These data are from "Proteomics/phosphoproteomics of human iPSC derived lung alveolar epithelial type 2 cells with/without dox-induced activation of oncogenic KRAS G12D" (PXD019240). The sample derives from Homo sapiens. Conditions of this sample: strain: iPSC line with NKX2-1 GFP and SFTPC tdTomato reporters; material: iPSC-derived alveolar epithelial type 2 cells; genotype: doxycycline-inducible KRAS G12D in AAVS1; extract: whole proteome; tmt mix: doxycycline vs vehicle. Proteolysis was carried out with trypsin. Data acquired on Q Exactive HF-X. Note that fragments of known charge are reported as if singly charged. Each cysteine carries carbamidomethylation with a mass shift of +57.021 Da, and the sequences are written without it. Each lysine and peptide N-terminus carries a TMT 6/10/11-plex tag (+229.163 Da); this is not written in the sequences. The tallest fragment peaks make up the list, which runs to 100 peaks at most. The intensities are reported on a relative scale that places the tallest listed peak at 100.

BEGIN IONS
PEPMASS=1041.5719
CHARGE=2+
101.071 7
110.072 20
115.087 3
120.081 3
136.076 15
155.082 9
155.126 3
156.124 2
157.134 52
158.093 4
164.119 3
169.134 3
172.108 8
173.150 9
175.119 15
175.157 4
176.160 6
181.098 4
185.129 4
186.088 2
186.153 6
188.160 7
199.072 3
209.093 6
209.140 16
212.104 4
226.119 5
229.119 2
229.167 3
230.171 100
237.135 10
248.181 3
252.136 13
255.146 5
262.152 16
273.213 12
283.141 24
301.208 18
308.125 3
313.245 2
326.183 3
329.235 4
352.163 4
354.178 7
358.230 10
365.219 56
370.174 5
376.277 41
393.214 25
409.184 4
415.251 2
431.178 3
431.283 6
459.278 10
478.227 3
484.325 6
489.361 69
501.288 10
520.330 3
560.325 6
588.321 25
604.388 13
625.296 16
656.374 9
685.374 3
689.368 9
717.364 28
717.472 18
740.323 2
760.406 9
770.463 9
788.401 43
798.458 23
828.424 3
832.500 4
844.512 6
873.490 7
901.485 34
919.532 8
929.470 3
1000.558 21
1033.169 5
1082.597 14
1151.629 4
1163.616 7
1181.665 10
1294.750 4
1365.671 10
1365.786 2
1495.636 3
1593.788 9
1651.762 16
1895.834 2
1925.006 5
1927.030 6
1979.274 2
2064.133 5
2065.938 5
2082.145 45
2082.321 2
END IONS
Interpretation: AGTEEAIVYSDIDLK
Match confidence: firm
Mods: only the fixed ones; Chemical formula: C87[13C]8H154N18[15N]2O31; Calculated mass: 2081.1298 Da; Matched intensity: 53%; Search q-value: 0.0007; Species: Homo sapiens; Measured neutral mass: 2081.129 Da; Order not shown by the fragments: none
Peak annotations:
Imm-Y	136.076
intact tag	230.171
a1	273.213
b1	301.208
b2	358.230
y1	376.277
int. TEEA	431.178
a3	431.283
b3	459.278
y2	489.361
a4	560.325
b4	588.321
y3	604.388
a5	689.368
b5	717.364
y4	717.472
a6	760.406
b6	788.401
y5	832.500
a7	873.490
b7	901.485
y6	919.532
b8	1000.558
y7	1082.597
b9	1163.616
y8	1181.665
y9	1294.750
b11	1365.671
y10	1365.786
b13	1593.788
p	2082.145